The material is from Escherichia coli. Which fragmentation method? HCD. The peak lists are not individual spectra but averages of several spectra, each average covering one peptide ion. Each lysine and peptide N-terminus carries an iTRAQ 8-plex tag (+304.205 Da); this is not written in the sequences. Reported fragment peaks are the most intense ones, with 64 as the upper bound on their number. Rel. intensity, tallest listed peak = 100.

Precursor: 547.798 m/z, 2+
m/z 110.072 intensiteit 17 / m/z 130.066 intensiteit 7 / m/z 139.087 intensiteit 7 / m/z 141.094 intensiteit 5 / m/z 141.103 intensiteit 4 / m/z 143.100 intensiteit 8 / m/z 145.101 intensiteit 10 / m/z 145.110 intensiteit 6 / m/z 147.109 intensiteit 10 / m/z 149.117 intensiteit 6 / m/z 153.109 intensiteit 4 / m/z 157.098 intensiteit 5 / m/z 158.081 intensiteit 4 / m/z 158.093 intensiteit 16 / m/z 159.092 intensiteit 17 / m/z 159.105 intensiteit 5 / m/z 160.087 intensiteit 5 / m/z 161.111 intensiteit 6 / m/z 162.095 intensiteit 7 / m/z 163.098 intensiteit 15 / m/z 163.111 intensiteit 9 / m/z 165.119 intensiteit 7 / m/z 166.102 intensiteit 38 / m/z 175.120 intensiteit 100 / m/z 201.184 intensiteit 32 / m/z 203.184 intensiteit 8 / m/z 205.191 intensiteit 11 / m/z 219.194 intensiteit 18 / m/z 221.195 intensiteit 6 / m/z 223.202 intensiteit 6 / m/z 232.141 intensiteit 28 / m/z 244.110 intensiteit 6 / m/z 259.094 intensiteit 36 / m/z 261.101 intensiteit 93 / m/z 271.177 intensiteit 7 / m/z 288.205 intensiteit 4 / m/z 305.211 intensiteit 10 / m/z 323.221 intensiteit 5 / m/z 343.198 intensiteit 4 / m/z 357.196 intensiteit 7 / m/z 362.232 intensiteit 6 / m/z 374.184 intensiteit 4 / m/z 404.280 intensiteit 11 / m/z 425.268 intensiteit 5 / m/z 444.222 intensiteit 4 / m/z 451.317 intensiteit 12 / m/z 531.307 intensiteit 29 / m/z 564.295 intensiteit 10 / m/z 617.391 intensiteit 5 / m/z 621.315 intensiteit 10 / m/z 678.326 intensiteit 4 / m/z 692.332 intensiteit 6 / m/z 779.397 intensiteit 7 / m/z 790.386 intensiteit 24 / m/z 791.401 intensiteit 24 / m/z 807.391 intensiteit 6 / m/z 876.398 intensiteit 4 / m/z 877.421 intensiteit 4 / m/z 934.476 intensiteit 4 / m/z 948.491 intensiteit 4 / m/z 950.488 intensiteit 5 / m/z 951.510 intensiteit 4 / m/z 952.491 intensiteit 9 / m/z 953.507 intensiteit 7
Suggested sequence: GSDGWLR, 0.99
PTMs: only the fixed ones
Explained intensity: 29%
Backbone bonds with an ion: 5 of 6
Taxon: Escherichia coli
Annotation:
m/z 175.120: y1
m/z 531.307: y4
m/z 159.092: Imm-W
m/z 158.093: y1-NH3
m/z 305.211: whole tag
m/z 564.295: b3
m/z 621.315: b4
m/z 779.397: a5
m/z 271.177: y2-NH3
m/z 357.196: int. GWL
m/z 807.391: b5
m/z 362.232: b1
m/z 288.205: y2